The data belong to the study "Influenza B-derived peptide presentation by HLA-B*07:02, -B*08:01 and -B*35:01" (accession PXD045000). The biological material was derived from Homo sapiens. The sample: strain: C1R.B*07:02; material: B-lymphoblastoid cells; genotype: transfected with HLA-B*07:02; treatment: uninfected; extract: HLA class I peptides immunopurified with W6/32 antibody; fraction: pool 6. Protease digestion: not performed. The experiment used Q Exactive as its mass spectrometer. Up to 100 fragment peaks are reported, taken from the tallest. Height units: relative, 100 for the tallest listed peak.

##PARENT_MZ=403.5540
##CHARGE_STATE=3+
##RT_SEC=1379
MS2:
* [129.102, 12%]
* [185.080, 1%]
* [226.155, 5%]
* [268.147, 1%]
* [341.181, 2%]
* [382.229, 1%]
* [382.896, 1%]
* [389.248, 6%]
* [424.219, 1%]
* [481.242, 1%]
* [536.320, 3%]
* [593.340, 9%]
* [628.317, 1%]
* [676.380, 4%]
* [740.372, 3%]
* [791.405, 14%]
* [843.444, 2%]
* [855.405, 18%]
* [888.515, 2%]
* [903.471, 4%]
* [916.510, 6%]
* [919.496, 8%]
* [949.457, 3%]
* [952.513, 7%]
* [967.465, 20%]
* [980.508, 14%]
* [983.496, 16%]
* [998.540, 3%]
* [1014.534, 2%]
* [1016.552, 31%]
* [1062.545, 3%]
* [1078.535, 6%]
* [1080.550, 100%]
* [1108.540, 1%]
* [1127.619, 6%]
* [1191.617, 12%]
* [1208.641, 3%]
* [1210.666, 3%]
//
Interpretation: KPKDM(ox)GFTRL
ID confidence: confident
Mods: oxidation on M5; Precursor error: +1.5 ppm; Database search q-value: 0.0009
Fragment assignments:
ion	m/z
b2	226.155
internal-PKD	341.181
y3	389.248
y4	536.320
y5	593.340
y6-CH4SO	676.380
y6	740.372
y7-CH4SO	791.405
y7	855.405
y8-CH4SO	919.496
y8	983.496
y9-CH4SO	1016.552
y9-H2O	1062.545
y9	1080.550
parent	1208.641